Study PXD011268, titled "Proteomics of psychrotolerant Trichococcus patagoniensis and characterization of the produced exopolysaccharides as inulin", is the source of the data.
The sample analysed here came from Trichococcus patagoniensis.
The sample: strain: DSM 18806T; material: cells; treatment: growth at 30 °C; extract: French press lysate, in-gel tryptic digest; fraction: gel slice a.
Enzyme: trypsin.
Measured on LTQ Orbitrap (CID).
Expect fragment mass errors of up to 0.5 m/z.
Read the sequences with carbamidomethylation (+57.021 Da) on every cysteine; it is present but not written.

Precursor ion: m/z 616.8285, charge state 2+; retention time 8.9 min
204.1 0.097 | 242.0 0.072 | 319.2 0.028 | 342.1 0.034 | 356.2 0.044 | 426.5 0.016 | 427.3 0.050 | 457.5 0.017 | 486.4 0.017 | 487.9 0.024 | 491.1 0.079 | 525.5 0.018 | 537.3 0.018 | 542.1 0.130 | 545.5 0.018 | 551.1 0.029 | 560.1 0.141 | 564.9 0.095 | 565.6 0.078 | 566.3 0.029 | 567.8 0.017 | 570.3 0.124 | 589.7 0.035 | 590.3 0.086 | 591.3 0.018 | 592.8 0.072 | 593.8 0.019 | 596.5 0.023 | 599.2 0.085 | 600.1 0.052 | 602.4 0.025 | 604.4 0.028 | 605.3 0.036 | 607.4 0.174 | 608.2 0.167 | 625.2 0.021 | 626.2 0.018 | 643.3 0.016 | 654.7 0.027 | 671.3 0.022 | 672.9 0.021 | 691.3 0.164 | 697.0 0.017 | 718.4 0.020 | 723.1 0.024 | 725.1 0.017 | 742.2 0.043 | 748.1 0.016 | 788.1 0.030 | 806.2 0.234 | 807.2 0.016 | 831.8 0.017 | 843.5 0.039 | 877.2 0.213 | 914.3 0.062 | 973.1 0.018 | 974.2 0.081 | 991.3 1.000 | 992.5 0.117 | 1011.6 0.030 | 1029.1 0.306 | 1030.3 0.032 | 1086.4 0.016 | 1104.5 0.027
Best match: LKNADTVTADGK, near certain, 99%
Mods: none
Molecular formula: C51H89N15O20
Monoisotopic mass: 1231.6408 Da
Precursor error: +1.3 ppm
Intensity explained: 64%
Bonds covered: 9 of 11
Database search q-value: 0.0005
Protein match: Phosphoenolpyruvate-protein phosphotransferase (C8U37_10192, A0A2T5IR09)
Species: Trichococcus patagoniensis
Observed mass: 1231.642 Da
Peaks accounted for:
m/z 991.3: y10
m/z 1029.1: b10
m/z 806.2: y8
m/z 877.2: y9
m/z 691.3: y7
m/z 560.1: y11^2+
m/z 542.1: b5
m/z 992.5: y10 isotope
m/z 204.1: y2
m/z 590.3: y6
m/z 974.2: y10-17
m/z 491.1: y5
m/z 242.0: b2
m/z 914.3: b9
m/z 427.3: b4
m/z 356.2: b3
m/z 742.2: b7
m/z 319.2: y3
m/z 625.2: b6-18
m/z 591.3: y6 isotope
m/z 807.2: y8 isotope